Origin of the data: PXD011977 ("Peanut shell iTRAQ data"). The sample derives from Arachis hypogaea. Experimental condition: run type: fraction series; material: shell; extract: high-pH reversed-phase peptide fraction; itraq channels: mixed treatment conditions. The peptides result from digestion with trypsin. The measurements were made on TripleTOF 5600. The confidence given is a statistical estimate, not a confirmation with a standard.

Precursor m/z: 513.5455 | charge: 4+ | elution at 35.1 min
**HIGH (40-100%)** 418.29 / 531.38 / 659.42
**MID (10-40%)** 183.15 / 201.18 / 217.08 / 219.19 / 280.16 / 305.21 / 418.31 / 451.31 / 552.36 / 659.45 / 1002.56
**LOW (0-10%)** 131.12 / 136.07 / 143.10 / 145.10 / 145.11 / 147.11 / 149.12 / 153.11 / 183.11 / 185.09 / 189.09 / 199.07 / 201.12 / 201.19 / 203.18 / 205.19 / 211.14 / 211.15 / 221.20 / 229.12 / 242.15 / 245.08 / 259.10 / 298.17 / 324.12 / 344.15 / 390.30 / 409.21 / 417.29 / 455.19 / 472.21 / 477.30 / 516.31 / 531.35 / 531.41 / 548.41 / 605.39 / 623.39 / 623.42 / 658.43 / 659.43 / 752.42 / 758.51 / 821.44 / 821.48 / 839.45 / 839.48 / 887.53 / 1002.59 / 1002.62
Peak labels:
418.29 b1
531.38 b2
451.31 y1
552.36 y2
659.45 b3
305.21 intact tag
217.08 SE internal
280.16 PLS-18 internal
839.48 y5
821.48 y5-18
298.17 PLS internal
623.39 y3
183.11 LS-18 internal
390.30 a1
1002.59 b6
201.12 LS internal
229.12 VE internal
758.51 b4
605.39 y3-18
245.08 ED internal
199.07 SE-18 internal
516.31 y7-18^2
189.09 SE-28 internal
242.15 LQ internal
887.53 b5
472.21 QVED internal
752.42 y4
Candidates:
1. (itraq8)-LLQVEDPLSEATK(itraq8) 0.99
Monoisotopic mass: 2050.1771 Da
Explained intensity: 58%
Bonds covered: 11 of 12
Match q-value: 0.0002
Measured neutral mass: 2050.153 Da
Order taken from the database: P7-L8